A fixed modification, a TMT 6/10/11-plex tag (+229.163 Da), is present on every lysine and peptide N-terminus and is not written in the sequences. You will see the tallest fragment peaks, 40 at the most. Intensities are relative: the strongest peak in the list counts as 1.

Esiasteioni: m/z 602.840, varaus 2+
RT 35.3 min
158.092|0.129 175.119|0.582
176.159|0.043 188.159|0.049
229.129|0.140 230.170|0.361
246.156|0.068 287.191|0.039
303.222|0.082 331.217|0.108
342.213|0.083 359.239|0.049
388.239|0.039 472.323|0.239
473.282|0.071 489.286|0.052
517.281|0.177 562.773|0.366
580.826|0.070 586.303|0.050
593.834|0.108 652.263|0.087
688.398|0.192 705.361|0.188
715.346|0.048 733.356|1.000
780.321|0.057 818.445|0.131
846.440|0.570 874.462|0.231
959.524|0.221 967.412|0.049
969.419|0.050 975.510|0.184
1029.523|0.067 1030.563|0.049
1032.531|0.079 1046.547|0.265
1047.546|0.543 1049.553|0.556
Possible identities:
* TGESEILAR [0.99]
Elemental formula: C48[13C]4H90N13[15N]O18; Monoisotopic mass: 1203.6662 Da; Matched intensity: 66%; Backbone bonds with an ion: 7 of 8; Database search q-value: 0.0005; Source protein: LD21269p (Dmel\CG7182, Q9VSI1); Residues: 469-477; Taxon: Drosophila melanogaster; Residues whose order the peaks leave open: S4-E5
Peak labels:
b5 733.356
y1 175.119
b6 846.440
intact tag 230.170
y4 472.323
y8 874.462
b7 959.524
y6 688.398
a5 705.361
b3 517.281
y2-NH3 229.129
a6 818.445
y1-NH3 158.092
parent-H2O++ 593.834
b1 331.217
y3-NH3 342.213
a1 303.222
y2 246.156
a3 489.286
b4-H2O 586.303
y3 359.239
b8 1030.563
b5-H2O 715.346
b2 388.239

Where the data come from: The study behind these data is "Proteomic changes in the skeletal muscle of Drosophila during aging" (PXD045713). Sample organism: Drosophila melanogaster. Proteolysis was carried out with trypsin. Fragmentation: HCD; instrument: Orbitrap Fusion.